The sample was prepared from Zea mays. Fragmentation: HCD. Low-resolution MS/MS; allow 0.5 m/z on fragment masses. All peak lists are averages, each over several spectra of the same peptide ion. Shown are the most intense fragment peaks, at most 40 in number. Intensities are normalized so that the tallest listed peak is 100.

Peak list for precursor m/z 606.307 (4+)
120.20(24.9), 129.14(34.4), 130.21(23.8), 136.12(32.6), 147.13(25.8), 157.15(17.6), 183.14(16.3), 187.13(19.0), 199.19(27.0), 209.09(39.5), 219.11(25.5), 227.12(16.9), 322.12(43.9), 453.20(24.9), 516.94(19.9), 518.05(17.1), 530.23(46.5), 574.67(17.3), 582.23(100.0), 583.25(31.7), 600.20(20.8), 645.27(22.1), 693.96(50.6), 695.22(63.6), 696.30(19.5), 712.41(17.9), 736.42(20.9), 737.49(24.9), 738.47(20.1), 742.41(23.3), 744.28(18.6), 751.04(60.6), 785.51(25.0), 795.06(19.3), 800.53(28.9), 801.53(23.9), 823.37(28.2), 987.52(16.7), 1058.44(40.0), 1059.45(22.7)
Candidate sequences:
  AHLMEIQVNGGTIADKVDYGYK (prob. 0.99)
Order taken from the database: A1-H2, G10-I13, D15-K16, Y19-Y21
Annotation:
120.20(24.9) <unknown>, 129.14(34.4) <y1-H2O>, 130.21(23.8) <unknown>, 136.12(32.6) <immonium Y>, 147.13(25.8) <y1>, 157.15(17.6) <unknown>, 183.14(16.3) <unknown>, 187.13(19.0) <unknown>, 199.19(27.0) <unknown>, 209.09(39.5) <b2>, 219.11(25.5) <unknown>, 227.12(16.9) <b4 2+>, 322.12(43.9) <b3>, 453.20(24.9) <b4>, 516.94(19.9) <unknown>, 518.05(17.1) <unknown>, 530.23(46.5) <y4>, 574.67(17.3) <unknown>, 582.23(100.0) <b5>, 583.25(31.7) <b5 iso1>, 600.20(20.8) <unknown>, 645.27(22.1) <y5>, 693.96(50.6) <y13 2+>, 695.22(63.6) <b6>, 696.30(19.5) <b6 iso1>, 712.41(17.9) <unknown>, 736.42(20.9) <unknown>, 737.49(24.9) <unknown>, 738.47(20.1) <unknown>, 742.41(23.3) <unknown>, 744.28(18.6) <y6>, 751.04(60.6) <y14 2+>, 785.51(25.0) <unknown>, 795.06(19.3) <unknown>, 800.53(28.9) <y15 2+>, 801.53(23.9) <unknown>, 823.37(28.2) <b7>, 987.52(16.7) <y8>, 1058.44(40.0) <y9>, 1059.45(22.7) <y9 iso1>